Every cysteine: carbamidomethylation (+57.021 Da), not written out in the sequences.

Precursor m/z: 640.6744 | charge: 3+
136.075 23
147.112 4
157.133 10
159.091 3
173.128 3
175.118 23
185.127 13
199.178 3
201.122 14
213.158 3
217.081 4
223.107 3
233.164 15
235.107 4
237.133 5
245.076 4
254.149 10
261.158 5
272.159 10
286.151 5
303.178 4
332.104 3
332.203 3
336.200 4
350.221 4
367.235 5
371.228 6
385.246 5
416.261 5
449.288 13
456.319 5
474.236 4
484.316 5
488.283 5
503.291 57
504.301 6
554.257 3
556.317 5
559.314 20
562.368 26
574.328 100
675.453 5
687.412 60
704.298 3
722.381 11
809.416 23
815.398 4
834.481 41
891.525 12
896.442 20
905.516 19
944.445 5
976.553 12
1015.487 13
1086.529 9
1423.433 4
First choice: IASLVSEDEAAFLASLQR
Assignment confidence: near certain
Mods: none; Molecular formula: C84H138N22O29; Calculated mass: 1919.0000 Da; Intensity explained: 69%; Organism: Mus musculus
Marked peaks:
157.133 a2
173.128 SL-CO internal
175.118 y1
185.127 b2
201.122 SL internal
213.158 LV internal
217.081 SE internal
233.164 FL-CO internal
245.076 ED internal
254.149 b3-H2O
261.158 FL internal
272.159 b3
286.151 y2-NH3
303.178 y2
367.235 b4-H2O
371.228 ASLV internal
385.246 b4
416.261 y3
456.319 a5
484.316 b5
503.291 y4
556.317 y5-H2O
574.328 y5
687.412 y6
834.481 y7
905.516 y8
944.445 b9
976.553 y9
1015.487 b10
1086.529 b11

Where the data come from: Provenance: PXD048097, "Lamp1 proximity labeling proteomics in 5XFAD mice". Species sampled: Mus musculus. The digest was prepared with trypsin. MS/MS on Q Exactive, fragmentation by HCD.